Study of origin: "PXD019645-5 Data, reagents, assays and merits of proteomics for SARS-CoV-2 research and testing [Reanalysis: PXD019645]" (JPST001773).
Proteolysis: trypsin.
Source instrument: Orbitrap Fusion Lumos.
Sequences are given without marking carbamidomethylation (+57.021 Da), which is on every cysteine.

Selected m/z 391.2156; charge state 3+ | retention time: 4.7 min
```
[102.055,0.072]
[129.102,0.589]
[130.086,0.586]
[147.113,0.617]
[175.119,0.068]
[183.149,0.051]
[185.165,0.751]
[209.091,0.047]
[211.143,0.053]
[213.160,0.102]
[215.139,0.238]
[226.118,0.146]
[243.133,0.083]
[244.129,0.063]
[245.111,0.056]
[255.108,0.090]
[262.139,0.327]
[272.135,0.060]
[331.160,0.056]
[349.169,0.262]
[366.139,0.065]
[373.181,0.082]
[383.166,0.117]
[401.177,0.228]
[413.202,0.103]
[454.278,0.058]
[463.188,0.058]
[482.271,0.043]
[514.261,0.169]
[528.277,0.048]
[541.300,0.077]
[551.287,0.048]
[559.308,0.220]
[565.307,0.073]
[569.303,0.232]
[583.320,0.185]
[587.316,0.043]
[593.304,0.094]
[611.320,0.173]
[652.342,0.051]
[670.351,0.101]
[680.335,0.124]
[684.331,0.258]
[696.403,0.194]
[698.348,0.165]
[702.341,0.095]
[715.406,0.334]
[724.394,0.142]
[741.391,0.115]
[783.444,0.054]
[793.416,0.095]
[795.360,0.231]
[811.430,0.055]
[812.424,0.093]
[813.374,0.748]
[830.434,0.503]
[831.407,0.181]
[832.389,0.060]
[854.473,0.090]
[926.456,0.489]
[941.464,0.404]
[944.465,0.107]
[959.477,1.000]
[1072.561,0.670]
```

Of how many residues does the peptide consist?
10 residues long.

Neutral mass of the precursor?
1170.625 Da, calculated as (m/z − 1.00728) × 3.

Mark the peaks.
ion	m/z
y1 +K	147.113
y2 +D	262.139
y3 +S	349.169
y5 +PL	559.308
y6 +R	715.406
y7 +D	830.434
y8 +E	959.477
y9 +L	1072.561
b2 +VL	213.160
y1-H2O	129.102
y1-NH3	130.086
y2-H2O	244.129
y2-NH3	245.111
y3-H2O	331.160
y5-H2O	541.300
y7-H2O	812.424
y8-H2O	941.464
a2	185.165
internal PL-CO	183.149
internal PL	211.143
internal LE-CO	215.139
internal LE	243.133
internal DR	272.135
internal EDR-H2O	383.166
internal EDR	401.177
internal PLSD	413.202
internal RPLS	454.278
internal DRPL	482.271
internal LEDR	514.261
imm. E	102.055

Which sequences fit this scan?
VLEDRPLSDK [secure, 99%]